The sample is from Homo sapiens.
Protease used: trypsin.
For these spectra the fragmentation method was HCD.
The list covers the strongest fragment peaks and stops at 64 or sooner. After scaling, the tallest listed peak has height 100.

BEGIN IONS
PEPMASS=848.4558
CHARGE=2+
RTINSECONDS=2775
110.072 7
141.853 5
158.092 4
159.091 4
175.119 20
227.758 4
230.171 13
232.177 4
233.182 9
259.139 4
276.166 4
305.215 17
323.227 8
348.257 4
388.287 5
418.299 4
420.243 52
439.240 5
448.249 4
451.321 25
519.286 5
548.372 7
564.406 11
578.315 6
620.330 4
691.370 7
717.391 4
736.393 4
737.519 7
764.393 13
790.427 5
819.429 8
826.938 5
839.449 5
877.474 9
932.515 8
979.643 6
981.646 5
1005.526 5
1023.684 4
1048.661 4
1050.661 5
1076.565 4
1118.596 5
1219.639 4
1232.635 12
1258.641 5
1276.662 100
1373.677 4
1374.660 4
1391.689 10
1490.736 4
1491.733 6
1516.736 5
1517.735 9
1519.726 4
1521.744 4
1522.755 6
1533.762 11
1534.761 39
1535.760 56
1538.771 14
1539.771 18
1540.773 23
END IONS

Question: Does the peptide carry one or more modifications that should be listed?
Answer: Yes. Modification list: a TMTpro tag on the N-terminus and deamidation on N1.

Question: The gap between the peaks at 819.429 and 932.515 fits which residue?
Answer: Spacing 113.086 -> leucine or isoleucine (L/I), residue mass 113.084.

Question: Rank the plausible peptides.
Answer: [TMTpro]-N[Deamidated]GTWLQATAATTR
Match confidence: 0.99
Other possibilities: -

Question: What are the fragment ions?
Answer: y12+ (1276.662); b1+ (420.243); y1+ (175.119); intact tag (305.215); b4+ (764.393); b5+ (877.474); y9+ (932.515); y8+ (819.429); y7+ (691.370); b3+ (578.315); prec-H2O++ (839.449); y10+ (1118.596); y12-H2O+ (1258.641); y5+ (519.286); b6+ (1005.526); y1-NH3+ (158.092); y2-NH3+ (259.139); y2+ (276.166); imm(W) (159.091); y4+ (448.249); y6+ (620.330); b7+ (1076.565); a4+ (736.393); y11+ (1219.639)

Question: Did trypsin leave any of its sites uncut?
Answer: Zero.

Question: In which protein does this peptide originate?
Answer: Diphthine methyltransferase (DPH7, Q9BTV6), residues 406 to 418.